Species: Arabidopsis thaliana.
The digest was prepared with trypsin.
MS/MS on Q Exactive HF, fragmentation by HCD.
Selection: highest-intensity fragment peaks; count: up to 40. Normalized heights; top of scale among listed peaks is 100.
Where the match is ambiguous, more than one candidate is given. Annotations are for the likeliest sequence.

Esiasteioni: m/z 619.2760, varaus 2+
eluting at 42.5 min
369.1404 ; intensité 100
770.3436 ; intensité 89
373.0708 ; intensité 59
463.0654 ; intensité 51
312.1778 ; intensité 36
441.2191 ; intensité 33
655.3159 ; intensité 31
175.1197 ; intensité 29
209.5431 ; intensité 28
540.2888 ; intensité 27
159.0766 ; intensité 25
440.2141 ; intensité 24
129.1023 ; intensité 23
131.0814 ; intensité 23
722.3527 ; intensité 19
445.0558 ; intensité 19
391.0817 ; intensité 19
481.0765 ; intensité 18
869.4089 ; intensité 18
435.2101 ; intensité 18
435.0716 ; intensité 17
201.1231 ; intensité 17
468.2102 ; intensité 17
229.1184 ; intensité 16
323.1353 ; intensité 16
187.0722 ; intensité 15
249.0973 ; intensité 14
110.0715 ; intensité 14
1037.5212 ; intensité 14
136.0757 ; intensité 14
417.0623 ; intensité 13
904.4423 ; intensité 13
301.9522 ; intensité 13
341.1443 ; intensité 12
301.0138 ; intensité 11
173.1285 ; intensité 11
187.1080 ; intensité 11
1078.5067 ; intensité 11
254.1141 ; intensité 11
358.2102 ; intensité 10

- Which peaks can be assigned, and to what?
  - 110.0715: imm. H
- 159.0766: AD-CO internal
- 175.1197: y1
- 187.0722: AD internal
- 201.1231: VE-CO internal
- 229.1184: VE internal
- 254.1141: b3
- 312.1778: y2
- 341.1443: a4
- 369.1404: b4
- 435.2101: y7 2+
- 440.2141: a5
- 441.2191: y3
- 468.2102: b5
- 540.2888: y4
- 655.3159: y5
- 770.3436: y6
- 869.4089: y7

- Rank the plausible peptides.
  (-17.03)-QAADVDDVEHR (0.99)

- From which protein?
  Rho GTPase-activating protein REN1 (REN1, F4JQZ3), residues 245 to 255 (not unique: other genes encoding it, 2).

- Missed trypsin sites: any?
  None present.

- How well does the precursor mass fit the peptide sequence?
  Calculated m/z 619.2758 implies an error of +0.3 ppm.